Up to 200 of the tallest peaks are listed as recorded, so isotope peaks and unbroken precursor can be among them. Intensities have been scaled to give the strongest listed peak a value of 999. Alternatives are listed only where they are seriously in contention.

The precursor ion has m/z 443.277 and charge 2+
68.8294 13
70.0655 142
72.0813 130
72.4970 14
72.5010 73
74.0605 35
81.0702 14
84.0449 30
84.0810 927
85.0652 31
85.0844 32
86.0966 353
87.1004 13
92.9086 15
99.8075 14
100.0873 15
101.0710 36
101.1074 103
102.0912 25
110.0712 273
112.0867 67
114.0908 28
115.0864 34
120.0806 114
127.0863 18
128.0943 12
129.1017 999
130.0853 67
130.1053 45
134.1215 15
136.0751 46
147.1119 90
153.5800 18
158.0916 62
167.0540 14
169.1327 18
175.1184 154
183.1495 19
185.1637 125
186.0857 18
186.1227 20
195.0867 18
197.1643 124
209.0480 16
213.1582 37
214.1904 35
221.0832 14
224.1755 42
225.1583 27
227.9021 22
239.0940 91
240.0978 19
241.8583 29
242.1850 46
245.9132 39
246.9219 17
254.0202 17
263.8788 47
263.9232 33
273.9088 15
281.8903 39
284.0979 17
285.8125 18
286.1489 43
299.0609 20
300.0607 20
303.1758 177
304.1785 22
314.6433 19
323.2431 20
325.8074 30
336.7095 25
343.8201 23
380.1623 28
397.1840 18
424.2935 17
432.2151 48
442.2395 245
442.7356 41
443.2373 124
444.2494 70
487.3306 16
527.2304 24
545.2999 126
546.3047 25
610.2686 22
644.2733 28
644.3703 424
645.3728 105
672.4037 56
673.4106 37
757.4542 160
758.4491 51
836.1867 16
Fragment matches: 72.08: imm. V; 84.04: imm. E-H2O; 84.08: imm. K-NH3; 85.08: imm. K-NH3 isotope; 86.10: imm. L/I; 87.10: imm. L/I isotope; 101.07: imm. Q; 101.11: a1; 112.09: imm. R-NH3; 158.09: y1-NH3; 175.12: y1; 214.19: a2; 224.18: b2-H2O; 225.16: b2-NH3; 242.19: b2; 286.15: y2-NH3; 303.18: y2; 304.18: y2 isotope; 323.24: b3-H2O; 432.22: y3; 545.30: y4; 546.30: y4 isotope; 644.37: y5; 645.37: y5 isotope; 757.45: y6
Sequences that fit:
* KIVLEQR | high
Explained intensity: 45%
Backbone bonds with an ion: 6 of 6
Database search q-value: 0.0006
Species: Nitrospira moscoviensis
Observed mass: 884.539 Da

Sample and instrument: Organism: Nitrospira moscoviensis. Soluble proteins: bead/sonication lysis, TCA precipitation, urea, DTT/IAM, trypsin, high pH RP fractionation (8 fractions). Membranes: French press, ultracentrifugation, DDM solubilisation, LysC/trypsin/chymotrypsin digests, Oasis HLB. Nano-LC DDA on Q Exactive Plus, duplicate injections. Experimental condition: run type: fraction series; strain: M-1; genome: NZ_CP011801.1; material: cells; medium: NOB mineral salts medium with nitrite; setting: membrane bioreactor, steady state; extract: soluble protein fraction, high pH reversed-phase fractionated; fraction: high pH fraction 3. The protein sample was treated with trypsin for digestion.